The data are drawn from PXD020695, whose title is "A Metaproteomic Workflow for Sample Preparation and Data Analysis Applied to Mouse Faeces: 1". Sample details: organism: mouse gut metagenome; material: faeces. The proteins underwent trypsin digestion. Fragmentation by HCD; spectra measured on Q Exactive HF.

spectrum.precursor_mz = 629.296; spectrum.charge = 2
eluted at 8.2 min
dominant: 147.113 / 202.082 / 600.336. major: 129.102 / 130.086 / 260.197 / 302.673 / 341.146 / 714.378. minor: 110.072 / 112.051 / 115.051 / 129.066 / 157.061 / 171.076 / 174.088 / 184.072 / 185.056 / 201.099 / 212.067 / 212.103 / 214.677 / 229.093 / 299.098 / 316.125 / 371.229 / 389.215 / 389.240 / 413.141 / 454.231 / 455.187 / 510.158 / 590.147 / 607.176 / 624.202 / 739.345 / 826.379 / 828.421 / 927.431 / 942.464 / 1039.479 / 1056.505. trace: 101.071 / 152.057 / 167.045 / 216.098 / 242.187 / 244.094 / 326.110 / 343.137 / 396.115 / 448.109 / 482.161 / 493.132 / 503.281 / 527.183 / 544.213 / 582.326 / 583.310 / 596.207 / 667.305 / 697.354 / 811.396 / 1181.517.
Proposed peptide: SNNNNNPNEIK
Confidence: 0.99
PTMs: none
Chemical formula: C49H80N18O21
Calculated mass: 1256.5745 Da
Share of listed intensity explained: 74%
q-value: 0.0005
Neutral mass: 1256.577 Da
Ions assigned: 147.113 -> y1; 260.197 -> y2; 389.240 -> y3; 503.281 -> y4; 600.336 -> y5; 714.378 -> y6; 828.421 -> y7; 942.464 -> y8; 1056.505 -> y9; 202.082 -> b2; 316.125 -> b3; 544.213 -> b5; 129.102 -> y1-18; 130.086 -> y1-17; 242.187 -> y2-18; 371.229 -> y3-18; 582.326 -> y5-18; 583.310 -> y5-17; 697.354 -> y6-17; 811.396 -> y7-17; 1039.479 -> y9-17; 184.072 -> b2-18; 185.056 -> b2-17; 299.098 -> b3-17; 413.141 -> b4-17; 527.183 -> b5-17; 174.088 -> a2; 201.099 -> internal NN-28; 212.103 -> internal NP; 216.098 -> internal NE-28; 229.093 -> internal NN; 244.094 -> internal NE; 341.146 -> internal PNE; 343.137 -> internal NNN; 454.231 -> internal PNEI; 455.187 -> internal NPNE